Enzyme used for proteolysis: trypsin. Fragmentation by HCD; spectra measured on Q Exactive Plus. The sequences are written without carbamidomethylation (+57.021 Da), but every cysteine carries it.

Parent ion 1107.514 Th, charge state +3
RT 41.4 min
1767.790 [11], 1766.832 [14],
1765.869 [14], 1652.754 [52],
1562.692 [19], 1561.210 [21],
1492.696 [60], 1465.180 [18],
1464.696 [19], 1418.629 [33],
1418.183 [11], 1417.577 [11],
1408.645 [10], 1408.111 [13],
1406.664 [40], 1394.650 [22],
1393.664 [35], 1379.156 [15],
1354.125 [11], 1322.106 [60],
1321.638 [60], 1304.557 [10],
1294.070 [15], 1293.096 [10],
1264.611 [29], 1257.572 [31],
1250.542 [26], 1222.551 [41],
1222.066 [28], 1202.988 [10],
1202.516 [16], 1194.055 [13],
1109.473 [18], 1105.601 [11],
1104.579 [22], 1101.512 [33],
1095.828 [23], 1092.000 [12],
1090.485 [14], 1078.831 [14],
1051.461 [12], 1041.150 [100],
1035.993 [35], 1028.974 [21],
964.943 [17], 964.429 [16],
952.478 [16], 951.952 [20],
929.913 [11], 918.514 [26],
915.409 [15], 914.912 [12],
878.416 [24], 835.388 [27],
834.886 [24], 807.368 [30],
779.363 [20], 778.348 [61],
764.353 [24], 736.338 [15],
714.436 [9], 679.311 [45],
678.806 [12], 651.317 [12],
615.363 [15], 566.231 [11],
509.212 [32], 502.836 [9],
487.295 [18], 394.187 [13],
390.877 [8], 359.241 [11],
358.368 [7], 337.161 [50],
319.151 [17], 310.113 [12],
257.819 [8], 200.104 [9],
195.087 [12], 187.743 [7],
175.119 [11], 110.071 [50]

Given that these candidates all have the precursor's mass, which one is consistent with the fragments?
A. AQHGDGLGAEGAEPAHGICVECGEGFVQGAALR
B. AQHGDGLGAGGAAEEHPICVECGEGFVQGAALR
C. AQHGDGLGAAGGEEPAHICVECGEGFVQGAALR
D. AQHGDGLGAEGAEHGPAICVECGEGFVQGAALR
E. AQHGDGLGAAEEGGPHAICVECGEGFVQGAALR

Choice C, AQHGDGLGAAGGEEPAHICVECGEGFVQGAALR.

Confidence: 0.99
Labelled peaks: 175.119 is y(1) +R; 359.241 is y(3) +AL; 487.295 is y(5) +GA; 615.363 is y(6) +Q; 714.436 is y(7) +V; 918.514 is y(9) +GF; 1104.579 is y(11) +GE; 1264.611 is y(12) +C; 1393.664 is y(13) +E; 1492.696 is y(14) +V; 1652.754 is y(15) +C; 1765.869 is y(16) +I; 951.952 is y(17) 2+ +H; 1035.993 is y(19) 2+ +PA; 1222.066 is y(23) 2+; 1257.572 is y(24) 2+ +A; 1293.096 is y(25) 2+ +A; 1406.664 is y(28) 2+ +GLG; 1561.210 is y(31) 2+ +HGD; 1041.150 is y(31) 3+; 200.104 is b(2) +AQ; 337.161 is b(3) +H; 394.187 is b(4) +G; 509.212 is b(5) +D; 566.231 is b(6) +G; 679.311 is b(7) +L; 736.338 is b(8) +G; 807.368 is b(9) +A; 878.416 is b(10) +A; 1250.542 is b(14); 1418.629 is b(16) +PA; 778.348 is b(17) 2+ +H; 834.886 is b(18) 2+ +I; 914.912 is b(19) 2+ +C; 964.429 is b(20) 2+ +V; 1028.974 is b(21) 2+ +E; 1092.000 is y(20)-NH3 2+; 319.151 is b(3)-H2O; 651.317 is a(7); 1222.551 is a(14); 1101.512 is parent-H2O 3+; 195.087 is HG internal; 310.113 is HGD internal; 110.071 is Imm-H; 835.388 is b(18) 2+ 13C; 915.409 is b(19) 2+ 13C